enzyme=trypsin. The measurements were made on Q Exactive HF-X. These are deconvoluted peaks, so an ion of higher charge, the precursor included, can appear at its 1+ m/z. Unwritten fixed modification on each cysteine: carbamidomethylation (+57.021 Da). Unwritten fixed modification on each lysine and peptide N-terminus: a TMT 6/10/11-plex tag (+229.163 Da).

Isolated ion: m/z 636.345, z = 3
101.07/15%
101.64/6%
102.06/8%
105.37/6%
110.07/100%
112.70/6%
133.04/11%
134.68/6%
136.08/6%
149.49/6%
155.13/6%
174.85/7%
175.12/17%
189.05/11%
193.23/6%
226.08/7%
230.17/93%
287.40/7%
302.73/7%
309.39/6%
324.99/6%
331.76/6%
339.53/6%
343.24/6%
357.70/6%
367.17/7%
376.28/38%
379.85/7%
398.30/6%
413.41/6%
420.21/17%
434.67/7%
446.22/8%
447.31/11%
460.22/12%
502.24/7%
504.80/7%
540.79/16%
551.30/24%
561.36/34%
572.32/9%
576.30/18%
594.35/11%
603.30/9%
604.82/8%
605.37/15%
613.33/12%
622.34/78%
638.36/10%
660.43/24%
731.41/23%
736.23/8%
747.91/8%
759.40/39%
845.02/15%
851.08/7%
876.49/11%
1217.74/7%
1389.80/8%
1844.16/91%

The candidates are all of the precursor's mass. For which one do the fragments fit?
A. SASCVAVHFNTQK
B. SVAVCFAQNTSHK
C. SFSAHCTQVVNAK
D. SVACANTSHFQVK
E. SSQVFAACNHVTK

C

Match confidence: 99%
Annotated peaks: immonium H (110.07), whole tag (230.17), b4 (622.34), b5 (759.40), y1 (376.28), y3 (561.36), b3 (551.30), y4 (660.43), a5 (731.41), immonium Q (101.07), b6++ (460.22), a4 (594.35), immonium C(cam) (133.04), y2 (447.31)